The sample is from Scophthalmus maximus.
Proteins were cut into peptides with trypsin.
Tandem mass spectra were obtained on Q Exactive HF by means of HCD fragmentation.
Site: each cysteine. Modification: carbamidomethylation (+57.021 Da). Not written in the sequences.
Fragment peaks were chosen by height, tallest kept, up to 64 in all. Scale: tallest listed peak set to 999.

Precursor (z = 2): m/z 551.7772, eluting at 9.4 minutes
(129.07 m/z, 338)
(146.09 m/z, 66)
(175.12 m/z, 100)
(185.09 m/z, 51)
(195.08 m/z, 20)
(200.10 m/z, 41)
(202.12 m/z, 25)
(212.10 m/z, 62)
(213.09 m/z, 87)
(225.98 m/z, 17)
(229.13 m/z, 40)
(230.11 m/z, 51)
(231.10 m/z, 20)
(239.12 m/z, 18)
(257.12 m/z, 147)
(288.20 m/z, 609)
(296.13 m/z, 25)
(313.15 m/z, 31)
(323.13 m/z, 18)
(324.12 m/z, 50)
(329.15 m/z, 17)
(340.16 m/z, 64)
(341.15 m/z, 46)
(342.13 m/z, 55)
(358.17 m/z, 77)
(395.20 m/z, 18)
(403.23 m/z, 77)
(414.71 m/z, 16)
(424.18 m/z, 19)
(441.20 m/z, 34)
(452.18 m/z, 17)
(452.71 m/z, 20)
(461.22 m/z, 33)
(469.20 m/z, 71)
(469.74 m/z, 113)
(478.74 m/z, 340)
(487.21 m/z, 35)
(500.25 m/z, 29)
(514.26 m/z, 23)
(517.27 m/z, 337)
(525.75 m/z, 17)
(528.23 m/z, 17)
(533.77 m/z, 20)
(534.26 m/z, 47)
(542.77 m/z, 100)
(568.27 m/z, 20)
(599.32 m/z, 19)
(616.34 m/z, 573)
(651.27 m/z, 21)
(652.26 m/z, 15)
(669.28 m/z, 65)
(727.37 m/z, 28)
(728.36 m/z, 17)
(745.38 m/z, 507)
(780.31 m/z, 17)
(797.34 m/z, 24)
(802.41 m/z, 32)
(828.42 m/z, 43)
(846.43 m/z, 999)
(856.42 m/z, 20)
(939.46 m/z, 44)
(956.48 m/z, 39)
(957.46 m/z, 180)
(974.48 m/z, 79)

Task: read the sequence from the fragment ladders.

For the precursor at m/z 551.7772 in charge state 2+, the neutral mass is 1101.540 Da.

Stepping through the y ions from the C-terminus, beginning from water plus a proton (19.018):
y1 175.12: +156.10 = R
y2 288.20: +113.08 = L/I
y3 403.23: +115.03 = D
y4 517.27: +114.04 = N
y5 616.34: +99.07 = V
y6 745.38: +129.04 = E
y7 846.43: +101.05 = T
y8 974.48: +128.05 = Q
Difference between MH+ and the last y ion: 128.07 = perhaps Q, or A + G (order unknown)

b series | from N-terminus | start H+ (1.007):
b ion 129.07: +128.06 = perhaps Q, or A + G (order unknown)
b ion 257.12: +128.05 = Q
b ion 358.17: +101.05 = T
b ion 487.21: +129.04 = E

Putting the steps together: [gap 128.06]QTEVNDLR. This is not a full sequence. Read L as L or I.

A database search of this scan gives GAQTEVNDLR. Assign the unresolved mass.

- GA: calculated 128.059, observed 128.06
Calculated mass 1101.541 Da; observed 1101.540 Da.

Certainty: very high
Marked peaks:
m/z 129.07: b2
m/z 175.12: y1
m/z 200.10: AQ internal
m/z 202.12: QT-28 internal
m/z 212.10: QT-18 internal
m/z 213.09: TE-18 internal
m/z 229.13: a3
m/z 230.11: QT internal
m/z 231.10: TE internal
m/z 239.12: b3-18
m/z 257.12: b3
m/z 288.20: y2
m/z 329.15: VND internal
m/z 340.16: b4-18
m/z 341.15: b4-17
m/z 358.17: b4
m/z 403.23: y3
m/z 414.71: y7-18^2
m/z 469.20: b5-18
m/z 478.74: y8-18^2
m/z 487.21: b5
m/z 500.25: y4-17
m/z 514.26: y9-18^2
m/z 517.27: y4
m/z 542.77: precursor-18^2
m/z 568.27: b6-18
m/z 616.34: y5
m/z 727.37: y6-18
m/z 728.36: y6-17
m/z 745.38: y6
m/z 797.34: b8-18
m/z 828.42: y7-18
m/z 846.43: y7
m/z 956.48: y8-18
m/z 957.46: y8-17
m/z 974.48: y8